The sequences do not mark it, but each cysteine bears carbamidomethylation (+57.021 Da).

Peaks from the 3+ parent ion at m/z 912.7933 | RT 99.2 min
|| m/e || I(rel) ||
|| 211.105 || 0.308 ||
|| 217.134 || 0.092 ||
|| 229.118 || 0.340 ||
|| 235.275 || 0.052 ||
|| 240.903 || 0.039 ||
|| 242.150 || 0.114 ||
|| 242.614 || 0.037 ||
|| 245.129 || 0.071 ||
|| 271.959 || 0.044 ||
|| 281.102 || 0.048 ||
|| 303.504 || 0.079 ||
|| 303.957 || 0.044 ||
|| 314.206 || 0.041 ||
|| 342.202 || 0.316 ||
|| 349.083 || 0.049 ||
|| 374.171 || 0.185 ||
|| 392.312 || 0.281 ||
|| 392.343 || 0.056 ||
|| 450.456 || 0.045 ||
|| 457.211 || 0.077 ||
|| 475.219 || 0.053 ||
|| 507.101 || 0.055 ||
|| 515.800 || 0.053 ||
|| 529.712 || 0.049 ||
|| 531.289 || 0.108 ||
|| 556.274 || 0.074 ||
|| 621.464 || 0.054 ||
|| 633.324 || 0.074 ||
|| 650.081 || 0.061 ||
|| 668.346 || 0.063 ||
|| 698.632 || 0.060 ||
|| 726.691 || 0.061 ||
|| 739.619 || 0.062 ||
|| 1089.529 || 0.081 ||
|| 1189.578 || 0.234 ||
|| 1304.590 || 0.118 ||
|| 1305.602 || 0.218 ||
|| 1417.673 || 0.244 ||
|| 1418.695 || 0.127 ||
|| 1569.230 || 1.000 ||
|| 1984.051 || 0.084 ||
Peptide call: [Acetyl]-SVLQYIPFETVIDTSFWHGLADR
How sure: high
Formula: C128H186N30O37
Explained intensity: 42%
Taxon: Schistosoma mansoni
Precursor neutral mass: 2735.358 Da
Ion assignments:
211.11 → b2-H2O
229.12 → b2
242.15 → int GLA
314.21 → a3
342.20 → b3
374.17 → int PFE
475.22 → int PFET
531.29 → y5
633.32 → b5
668.35 → y6
1189.58 → y10
1304.59 → y11
1417.67 → y12

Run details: Source species: Schistosoma mansoni. Experimental condition: material: esophageal fragment; time: adult, 45 days after mouse infection. Protein digestion was performed with trypsin.